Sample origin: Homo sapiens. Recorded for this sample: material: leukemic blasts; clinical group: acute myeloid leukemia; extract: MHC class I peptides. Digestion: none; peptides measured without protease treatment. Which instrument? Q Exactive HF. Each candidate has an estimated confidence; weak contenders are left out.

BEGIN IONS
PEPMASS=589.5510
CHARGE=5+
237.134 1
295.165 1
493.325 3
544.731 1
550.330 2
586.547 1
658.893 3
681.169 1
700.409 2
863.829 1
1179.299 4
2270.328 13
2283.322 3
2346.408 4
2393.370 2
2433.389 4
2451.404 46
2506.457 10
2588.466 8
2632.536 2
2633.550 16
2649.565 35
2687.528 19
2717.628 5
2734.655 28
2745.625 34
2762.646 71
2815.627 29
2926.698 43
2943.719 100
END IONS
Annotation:
* 295.165 = y2 +LY
* 2283.322 = y18
* 2451.404 = y20 +PA
* 2588.466 = y21 +H
* 2687.528 = y22 +V
* 2815.627 = y23 +K
* 493.325 = b4
* 2346.408 = b19
* 2649.565 = b22 +GVF
* 2762.646 = b23 +L
* 2433.389 = y20-H2O
* 2632.536 = b22-NH3
* 2745.625 = b23-NH3
* 2734.655 = a23
* 2943.719 = parent
* 237.134 = internal VH
Matches:
* KKVHPAVVIRQRKSYRRKDGVFLY (0.90)
Modified residues: none; Formula: C135H223N43O31; Error: -0.3 ppm; Intensity explained: 79%; Cleavages seen: 8 of 23; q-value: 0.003; Species: Homo sapiens; Observed mass: 2942.719 Da; Order not fixed by the main ion series: P5-A6, V7-D19, G20-F22